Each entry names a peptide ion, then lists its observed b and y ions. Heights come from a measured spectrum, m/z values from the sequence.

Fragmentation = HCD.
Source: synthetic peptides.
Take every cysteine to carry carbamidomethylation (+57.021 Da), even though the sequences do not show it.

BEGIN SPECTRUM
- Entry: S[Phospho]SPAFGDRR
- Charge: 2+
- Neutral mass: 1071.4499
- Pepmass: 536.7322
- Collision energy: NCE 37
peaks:
ion 175.119: 54.0 [y1]
ion 252.138: 3.0 [y4++]
ion 325.672: 12.0 [y5++]
ion 331.220: 80.0 [y2]
ion 361.191: 6.0 [y6++]
ion 409.717: 100.0 [y7++]
ion 446.247: 2.0 [y3]
ion 453.233: 56.0 [y8++]
ion 503.268: 11.0 [y4]
ion 650.337: 17.0 [y5]
ion 721.374: 14.0 [y6]
END SPECTRUM

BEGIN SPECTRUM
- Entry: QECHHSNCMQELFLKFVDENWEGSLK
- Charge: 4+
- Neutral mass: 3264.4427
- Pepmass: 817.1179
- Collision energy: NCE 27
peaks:
ion 147.113: 33.3 [y1]
ion 258.108: 25.0 [b2]
ion 260.197: 16.7 [y2]
ion 347.229: 8.3 [y3]
ion 404.250: 50.0 [y4]
ion 447.170: 16.7 [b7++]
ion 527.185: 33.3 [b8++]
ion 533.293: 41.7 [y5]
ion 592.705: 33.3 [b9++]
ion 656.734: 25.0 [b10++]
ion 697.306: 16.7 [b16+++]
ion 719.372: 41.7 [y6]
ion 721.256: 41.7 [b11++]
ion 726.362: 41.7 [y12++]
ion 730.329: 8.3 [b17+++]
ion 777.798: 50.0 [b12++]
ion 782.904: 25.0 [y13++]
ion 833.415: 41.7 [y7]
ion 851.332: 50.0 [b13++]
ion 856.438: 41.7 [y14++]
ion 907.874: 33.3 [b14++]
ion 912.980: 58.3 [y15++]
ion 962.458: 50.0 [y8]
ion 977.501: 66.7 [y16++]
ion 1041.531: 66.7 [y17++]
ion 1077.485: 100.0 [y9]
ion 1107.051: 25.0 [y18++]
ion 1176.553: 66.7 [y10]
ion 1187.066: 8.3 [y19++]
ion 1323.622: 75.0 [y11]
ion 1451.717: 16.7 [y12]
END SPECTRUM

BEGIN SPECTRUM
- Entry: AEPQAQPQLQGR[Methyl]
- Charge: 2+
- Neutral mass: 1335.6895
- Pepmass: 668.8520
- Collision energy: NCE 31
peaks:
ion 201.087: 4.0 [b2]
ion 246.156: 4.0 [y2]
ion 356.709: 2.0 [y6++]
ion 374.215: 3.0 [y3]
ion 487.299: 3.0 [y4]
ion 497.235: 4.0 [b5]
ion 520.286: 2.0 [y9++]
ion 568.812: 100.0 [y10++]
ion 615.357: 2.0 [y5]
ion 625.294: 4.0 [b6]
ion 712.410: 87.0 [y6]
ion 840.469: 18.0 [y7]
ion 911.506: 38.0 [y8]
ion 1039.564: 5.0 [y9]
ion 1136.617: 10.0 [y10]
END SPECTRUM